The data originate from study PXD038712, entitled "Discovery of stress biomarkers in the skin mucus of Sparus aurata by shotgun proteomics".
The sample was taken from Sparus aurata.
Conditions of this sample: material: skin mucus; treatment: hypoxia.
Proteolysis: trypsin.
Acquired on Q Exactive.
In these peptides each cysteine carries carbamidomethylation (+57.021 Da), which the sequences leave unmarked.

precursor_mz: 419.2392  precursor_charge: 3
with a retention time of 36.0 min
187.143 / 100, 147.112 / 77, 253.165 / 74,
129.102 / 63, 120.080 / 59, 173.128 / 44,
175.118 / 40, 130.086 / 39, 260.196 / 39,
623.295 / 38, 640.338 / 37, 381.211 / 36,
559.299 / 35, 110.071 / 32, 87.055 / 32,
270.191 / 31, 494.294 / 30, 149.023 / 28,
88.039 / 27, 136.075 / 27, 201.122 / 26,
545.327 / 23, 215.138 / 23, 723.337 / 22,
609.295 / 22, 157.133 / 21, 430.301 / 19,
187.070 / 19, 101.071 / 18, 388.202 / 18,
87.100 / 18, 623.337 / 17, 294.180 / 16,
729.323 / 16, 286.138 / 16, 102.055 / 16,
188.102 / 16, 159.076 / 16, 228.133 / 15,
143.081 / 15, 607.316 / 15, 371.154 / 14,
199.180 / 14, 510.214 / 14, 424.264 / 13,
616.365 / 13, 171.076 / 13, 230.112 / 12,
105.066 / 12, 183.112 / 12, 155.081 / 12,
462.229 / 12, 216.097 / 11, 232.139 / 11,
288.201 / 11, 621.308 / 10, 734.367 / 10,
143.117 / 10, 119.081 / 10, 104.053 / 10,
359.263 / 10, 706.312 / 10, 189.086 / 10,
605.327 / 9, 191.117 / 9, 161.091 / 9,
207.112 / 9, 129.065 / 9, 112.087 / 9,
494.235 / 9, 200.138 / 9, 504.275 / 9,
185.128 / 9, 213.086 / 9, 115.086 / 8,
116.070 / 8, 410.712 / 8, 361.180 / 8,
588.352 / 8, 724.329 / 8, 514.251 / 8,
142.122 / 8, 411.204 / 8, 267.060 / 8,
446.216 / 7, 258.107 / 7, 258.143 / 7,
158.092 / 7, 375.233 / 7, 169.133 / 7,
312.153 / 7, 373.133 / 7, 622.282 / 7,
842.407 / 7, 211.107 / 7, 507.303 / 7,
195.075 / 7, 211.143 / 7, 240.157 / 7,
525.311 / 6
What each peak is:
147.112: y1 +K
260.196: y2 +I
359.263: y3 +V
430.301: y4 +A
545.327: y5 +D
616.365: y6 +A
270.191: b2 +LR
424.264: b4 +PG
525.311: b5 +T
640.338: b6 +D
129.102: y1-H2O
130.086: y1-NH3
253.165: b2-NH3
175.118: b3-H2O 2+
507.303: b5-H2O
258.107: internal ADA
286.138: internal DAV
371.154: internal PGTD
373.133: internal DADA
88.039: immonium D
112.087: immonium R-NH3
Call: LRPGTDADAVIK
Confidence in the match: near certain
Alternative assignments: n/a
Modifications: none | Calculated mass: 1254.6932 Da | Precursor error: +2.0 ppm | Intensity explained: 32% | Cleavages seen: 9 of 11 | Protein: peptidylprolyl isomerase (FKBP10, A0A671XTI6) | Protein positions: 539-550 | Precursor neutral mass: 1254.696 Da | Order not shown by the fragments: L1-R2, P3-G4